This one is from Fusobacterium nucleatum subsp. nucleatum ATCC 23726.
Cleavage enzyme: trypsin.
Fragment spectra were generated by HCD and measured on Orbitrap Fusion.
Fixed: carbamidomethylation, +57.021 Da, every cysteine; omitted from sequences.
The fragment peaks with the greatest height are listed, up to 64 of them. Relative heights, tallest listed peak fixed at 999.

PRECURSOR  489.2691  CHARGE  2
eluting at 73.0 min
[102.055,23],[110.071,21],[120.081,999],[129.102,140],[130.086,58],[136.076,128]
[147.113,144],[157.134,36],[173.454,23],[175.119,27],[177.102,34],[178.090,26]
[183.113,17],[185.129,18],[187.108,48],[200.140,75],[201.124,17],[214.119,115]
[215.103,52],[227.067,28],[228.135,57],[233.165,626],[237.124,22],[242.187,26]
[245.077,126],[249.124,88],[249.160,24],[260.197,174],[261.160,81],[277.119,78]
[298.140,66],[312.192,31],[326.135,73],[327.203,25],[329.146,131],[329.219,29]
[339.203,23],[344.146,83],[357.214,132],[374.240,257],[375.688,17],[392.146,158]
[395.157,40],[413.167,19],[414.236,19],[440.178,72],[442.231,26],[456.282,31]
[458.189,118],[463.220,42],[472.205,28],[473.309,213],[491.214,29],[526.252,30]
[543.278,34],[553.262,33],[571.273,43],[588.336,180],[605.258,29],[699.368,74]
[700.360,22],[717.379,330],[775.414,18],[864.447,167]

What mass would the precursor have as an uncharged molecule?
976.524 Da [(m/z − 1.00728) × 2].

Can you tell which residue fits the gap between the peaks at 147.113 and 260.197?
Here the gap is 113.084, a match for leucine or isoleucine (L/I) with its residue mass of 113.084.

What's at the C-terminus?
The residue is lysine (K).

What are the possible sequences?
LFEDVNLK
Reliability: high

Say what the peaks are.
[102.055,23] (Imm-E),[110.071,21] (unassigned),[120.081,999] (Imm-F),[129.102,140] (y1-H2O),[130.086,58] (y1-NH3),[136.076,128] (unassigned)
[147.113,144] (y1),[157.134,36] (unassigned),[173.454,23] (unassigned),[175.119,27] (unassigned),[177.102,34] (unassigned),[178.090,26] (unassigned)
[183.113,17] (unassigned),[185.129,18] (unassigned),[187.108,48] (int. DV-CO),[200.140,75] (int. NL-CO),[201.124,17] (unassigned),[214.119,115] (int. VN)
[215.103,52] (int. DV),[227.067,28] (int. ED-H2O),[228.135,57] (int. NL),[233.165,626] (a2),[237.124,22] (unassigned),[242.187,26] (y2-H2O)
[245.077,126] (int. ED),[249.124,88] (int. FE-CO),[249.160,24] (unassigned),[260.197,174] (y2),[261.160,81] (b2),[277.119,78] (int. FE)
[298.140,66] (unassigned),[312.192,31] (unassigned),[326.135,73] (int. EDV-H2O),[327.203,25] (int. VNL),[329.146,131] (int. DVN),[329.219,29] (unassigned)
[339.203,23] (unassigned),[344.146,83] (int. EDV),[357.214,132] (y3-NH3),[374.240,257] (y3),[375.688,17] (unassigned),[392.146,158] (int. FED)
[395.157,40] (unassigned),[413.167,19] (unassigned),[414.236,19] (unassigned),[440.178,72] (unassigned),[442.231,26] (int. DVNL),[456.282,31] (y4-NH3)
[458.189,118] (int. EDVN),[463.220,42] (unassigned),[472.205,28] (unassigned),[473.309,213] (y4),[491.214,29] (int. FEDV),[526.252,30] (unassigned)
[543.278,34] (unassigned),[553.262,33] (unassigned),[571.273,43] (unassigned),[588.336,180] (y5),[605.258,29] (unassigned),[699.368,74] (y6-H2O)
[700.360,22] (unassigned),[717.379,330] (y6),[775.414,18] (unassigned),[864.447,167] (y7)

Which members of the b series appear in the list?
b2.

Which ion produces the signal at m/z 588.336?
Peak at m/z 588.336, assigned y5: the last 5 residues (DVNLK), charge 1+.

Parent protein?
ABC transporter, ATP-binding protein (HMPREF0397_0640, D5RBQ5), residues 16 to 23.

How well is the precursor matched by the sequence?
The computed m/z is 489.2687; the error is therefore +0.7 ppm.